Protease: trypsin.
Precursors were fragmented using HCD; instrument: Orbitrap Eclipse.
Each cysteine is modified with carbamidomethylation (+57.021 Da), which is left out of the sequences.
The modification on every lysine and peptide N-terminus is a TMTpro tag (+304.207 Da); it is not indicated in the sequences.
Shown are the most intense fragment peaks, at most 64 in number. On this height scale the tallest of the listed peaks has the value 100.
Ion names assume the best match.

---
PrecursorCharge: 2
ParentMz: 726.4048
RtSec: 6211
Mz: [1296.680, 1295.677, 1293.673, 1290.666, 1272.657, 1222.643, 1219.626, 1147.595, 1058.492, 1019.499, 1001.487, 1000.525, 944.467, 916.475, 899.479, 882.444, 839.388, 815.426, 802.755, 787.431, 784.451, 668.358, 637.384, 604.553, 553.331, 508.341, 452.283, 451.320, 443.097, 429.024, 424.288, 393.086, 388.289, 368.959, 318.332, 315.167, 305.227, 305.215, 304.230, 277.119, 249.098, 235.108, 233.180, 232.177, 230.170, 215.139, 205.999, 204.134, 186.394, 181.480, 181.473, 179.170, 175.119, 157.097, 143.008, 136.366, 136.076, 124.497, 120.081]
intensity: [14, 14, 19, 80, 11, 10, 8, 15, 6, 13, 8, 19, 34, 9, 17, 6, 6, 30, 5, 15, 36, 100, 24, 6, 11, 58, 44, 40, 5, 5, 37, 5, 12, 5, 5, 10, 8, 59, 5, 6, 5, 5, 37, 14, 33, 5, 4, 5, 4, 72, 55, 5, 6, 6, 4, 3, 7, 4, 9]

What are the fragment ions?
y1 (451.320) | y2 (508.341) | y3 (637.384) | y4 (784.451) | y5 (899.479) | y6 (1000.525) | b1 (452.283) | b2 (553.331) | b3 (668.358) | b4 (815.426) | b5 (944.467) | b6 (1001.487) | a1 (424.288) | a4 (787.431) | a5 (916.475) | int(FE) (277.119) | imm F (120.081) | cleaved tag (305.215)

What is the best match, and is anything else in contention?
FTDFEGK - 0.99

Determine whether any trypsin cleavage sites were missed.
No.

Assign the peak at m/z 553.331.
For m/z 553.331, the assignment is b2: the first 2 residues (FT), charge 1+.

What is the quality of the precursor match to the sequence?
By calculation the m/z is 726.4049, which means an error of -0.2 ppm.

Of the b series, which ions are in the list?
b1, b2, b3, b4, b5 and b6.